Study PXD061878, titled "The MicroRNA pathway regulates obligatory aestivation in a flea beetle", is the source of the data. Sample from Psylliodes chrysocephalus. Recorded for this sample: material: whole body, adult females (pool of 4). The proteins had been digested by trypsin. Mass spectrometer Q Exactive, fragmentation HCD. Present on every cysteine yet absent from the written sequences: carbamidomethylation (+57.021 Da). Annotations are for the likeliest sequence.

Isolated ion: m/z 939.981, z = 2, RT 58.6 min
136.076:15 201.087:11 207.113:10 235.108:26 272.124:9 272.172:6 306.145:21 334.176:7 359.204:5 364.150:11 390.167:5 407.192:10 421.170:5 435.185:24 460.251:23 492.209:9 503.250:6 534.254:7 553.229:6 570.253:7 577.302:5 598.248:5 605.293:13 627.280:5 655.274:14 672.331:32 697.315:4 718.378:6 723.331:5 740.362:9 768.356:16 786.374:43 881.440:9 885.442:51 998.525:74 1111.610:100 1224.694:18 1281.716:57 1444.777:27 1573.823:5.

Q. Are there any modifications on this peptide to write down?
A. Negative.

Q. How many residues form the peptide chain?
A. 17 residues long.

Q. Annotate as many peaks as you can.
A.
272.172 y2
359.204 y3
460.251 y4
672.331 y6
786.374 y7
885.442 y8
998.525 y9
1111.610 y10
1224.694 y11
1281.716 y12
1444.777 y13
1573.823 y14
235.108 b2
306.145 b3
435.185 b4
598.248 b5
655.274 b6
768.356 b7
881.440 b8
207.113 a2
407.192 a4
570.253 a5
627.280 a6
740.362 a7
201.087 int AE
272.124 int AAE
334.176 int YGI
364.150 int AEY
421.170 int AEYG
136.076 Y immonium

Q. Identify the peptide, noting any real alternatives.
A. YAAEYGIIIVNPDTSPR (0.99)

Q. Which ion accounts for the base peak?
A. That peak, m/z 1111.610, is y10: the last 10 residues (IIVNPDTSPR), charge 1+.

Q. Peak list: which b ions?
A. b2, b3, b4, b5, b6, b7 and b8.

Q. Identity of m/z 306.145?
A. The peak at m/z 306.145 is assigned to b3, which represents the first 3 residues (YAA), charge 1+.

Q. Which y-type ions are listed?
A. y2, y3, y4, y6, y7, y8, y9, y10, y11, y12, y13 and y14.